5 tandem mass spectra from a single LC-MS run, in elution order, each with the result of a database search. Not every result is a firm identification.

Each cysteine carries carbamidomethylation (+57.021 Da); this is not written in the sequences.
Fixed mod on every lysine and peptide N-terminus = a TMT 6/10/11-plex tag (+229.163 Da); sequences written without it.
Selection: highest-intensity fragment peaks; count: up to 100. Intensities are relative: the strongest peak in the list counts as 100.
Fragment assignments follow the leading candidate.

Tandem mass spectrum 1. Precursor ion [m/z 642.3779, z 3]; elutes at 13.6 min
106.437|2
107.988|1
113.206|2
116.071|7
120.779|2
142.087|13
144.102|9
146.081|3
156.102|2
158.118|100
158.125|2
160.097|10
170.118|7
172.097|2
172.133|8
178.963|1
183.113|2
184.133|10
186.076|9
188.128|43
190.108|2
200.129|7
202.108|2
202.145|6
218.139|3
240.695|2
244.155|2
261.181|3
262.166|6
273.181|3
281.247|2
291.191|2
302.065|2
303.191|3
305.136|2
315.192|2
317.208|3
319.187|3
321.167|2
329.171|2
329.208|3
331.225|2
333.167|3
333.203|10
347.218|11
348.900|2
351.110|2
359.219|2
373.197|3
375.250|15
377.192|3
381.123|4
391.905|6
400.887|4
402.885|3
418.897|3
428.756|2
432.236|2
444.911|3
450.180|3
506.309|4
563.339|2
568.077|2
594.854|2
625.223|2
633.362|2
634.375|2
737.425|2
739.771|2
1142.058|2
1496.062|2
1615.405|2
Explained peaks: none
Leading candidate: no confident match

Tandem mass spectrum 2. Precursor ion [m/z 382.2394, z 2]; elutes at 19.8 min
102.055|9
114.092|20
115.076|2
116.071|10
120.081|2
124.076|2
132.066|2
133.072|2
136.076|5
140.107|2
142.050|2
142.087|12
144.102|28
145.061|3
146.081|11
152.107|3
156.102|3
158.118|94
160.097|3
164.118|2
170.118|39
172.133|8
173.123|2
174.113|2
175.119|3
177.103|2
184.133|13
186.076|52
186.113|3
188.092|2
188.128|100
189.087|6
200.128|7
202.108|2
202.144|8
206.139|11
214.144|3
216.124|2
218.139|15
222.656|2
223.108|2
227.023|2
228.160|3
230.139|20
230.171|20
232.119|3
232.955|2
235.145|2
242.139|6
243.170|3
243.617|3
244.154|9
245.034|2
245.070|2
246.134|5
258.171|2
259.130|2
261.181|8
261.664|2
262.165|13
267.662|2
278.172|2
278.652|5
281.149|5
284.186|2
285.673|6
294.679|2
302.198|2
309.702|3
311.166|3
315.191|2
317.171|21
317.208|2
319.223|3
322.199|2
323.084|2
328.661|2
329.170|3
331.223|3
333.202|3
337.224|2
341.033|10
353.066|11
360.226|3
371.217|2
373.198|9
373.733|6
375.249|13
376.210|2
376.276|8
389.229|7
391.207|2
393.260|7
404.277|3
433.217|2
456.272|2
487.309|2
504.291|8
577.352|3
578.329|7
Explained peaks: none
Leading candidate: no reliable match

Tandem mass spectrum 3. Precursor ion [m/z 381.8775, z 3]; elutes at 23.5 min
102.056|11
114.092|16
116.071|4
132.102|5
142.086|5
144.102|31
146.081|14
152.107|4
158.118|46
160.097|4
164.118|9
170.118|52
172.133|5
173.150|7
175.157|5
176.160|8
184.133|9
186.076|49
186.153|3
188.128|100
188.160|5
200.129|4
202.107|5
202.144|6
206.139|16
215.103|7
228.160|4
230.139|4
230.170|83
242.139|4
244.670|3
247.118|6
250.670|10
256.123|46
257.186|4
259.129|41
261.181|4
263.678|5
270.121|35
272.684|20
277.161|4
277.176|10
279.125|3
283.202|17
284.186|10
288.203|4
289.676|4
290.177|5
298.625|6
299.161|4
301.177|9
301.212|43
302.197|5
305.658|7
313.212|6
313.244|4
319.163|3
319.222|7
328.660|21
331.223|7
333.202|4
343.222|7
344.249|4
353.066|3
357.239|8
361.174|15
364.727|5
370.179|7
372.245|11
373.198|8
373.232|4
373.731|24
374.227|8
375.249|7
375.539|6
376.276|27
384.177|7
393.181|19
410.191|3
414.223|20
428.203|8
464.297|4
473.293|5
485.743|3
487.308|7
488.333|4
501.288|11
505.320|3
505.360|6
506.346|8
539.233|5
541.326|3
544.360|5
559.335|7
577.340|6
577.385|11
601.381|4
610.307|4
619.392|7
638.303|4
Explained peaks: none
Leading candidate: none found

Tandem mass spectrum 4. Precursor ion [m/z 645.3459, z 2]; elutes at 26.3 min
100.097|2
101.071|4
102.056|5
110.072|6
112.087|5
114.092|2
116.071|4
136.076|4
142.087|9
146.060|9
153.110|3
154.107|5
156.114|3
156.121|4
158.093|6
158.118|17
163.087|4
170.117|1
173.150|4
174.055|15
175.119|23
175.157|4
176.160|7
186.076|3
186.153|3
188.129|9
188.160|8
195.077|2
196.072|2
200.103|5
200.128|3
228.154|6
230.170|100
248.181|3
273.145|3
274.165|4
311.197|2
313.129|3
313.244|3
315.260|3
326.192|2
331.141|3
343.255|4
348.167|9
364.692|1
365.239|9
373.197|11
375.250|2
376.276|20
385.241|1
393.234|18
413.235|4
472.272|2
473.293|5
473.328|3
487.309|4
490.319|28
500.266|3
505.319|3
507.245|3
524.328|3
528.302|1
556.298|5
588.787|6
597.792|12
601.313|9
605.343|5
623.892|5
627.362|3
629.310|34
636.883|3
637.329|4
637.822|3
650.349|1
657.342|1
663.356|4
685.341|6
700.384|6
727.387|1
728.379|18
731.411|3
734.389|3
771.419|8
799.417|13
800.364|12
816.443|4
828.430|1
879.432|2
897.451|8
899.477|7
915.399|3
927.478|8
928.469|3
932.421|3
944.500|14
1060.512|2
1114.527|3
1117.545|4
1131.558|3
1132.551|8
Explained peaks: none
Leading candidate: none found

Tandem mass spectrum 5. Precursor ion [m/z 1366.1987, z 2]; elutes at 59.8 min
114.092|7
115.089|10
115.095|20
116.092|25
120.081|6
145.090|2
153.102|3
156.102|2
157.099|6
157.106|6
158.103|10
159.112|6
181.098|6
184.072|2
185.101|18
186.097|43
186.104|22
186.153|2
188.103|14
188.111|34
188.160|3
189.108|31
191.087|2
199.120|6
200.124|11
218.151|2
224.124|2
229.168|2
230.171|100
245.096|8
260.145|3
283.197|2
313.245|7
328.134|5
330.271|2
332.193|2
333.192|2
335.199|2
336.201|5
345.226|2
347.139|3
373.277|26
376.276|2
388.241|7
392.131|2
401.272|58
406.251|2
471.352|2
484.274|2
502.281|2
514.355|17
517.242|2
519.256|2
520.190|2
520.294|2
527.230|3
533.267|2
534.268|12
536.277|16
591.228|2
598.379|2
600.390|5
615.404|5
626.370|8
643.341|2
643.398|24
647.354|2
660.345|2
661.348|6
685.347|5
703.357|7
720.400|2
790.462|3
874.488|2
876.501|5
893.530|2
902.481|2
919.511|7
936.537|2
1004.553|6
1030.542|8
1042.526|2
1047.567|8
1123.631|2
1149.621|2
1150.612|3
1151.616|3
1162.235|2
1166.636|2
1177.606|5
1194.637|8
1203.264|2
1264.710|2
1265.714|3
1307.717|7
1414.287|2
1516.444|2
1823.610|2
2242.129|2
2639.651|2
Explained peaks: none
Leading candidate: unassigned

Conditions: The sample derives from Mus musculus. Experimental condition: strain: C57BL/6 background; material: tibialis anterior muscle; health: mixed: healthy and Duchenne muscular dystrophy models; time: 16 weeks of age; multiplexed genotypes: wild type, mdx, mdx52 (3 mice each); fraction: IEF fraction 56. Protease for the digest: trypsin. Note that the data were acquired on Q Exactive with HCD fragmentation.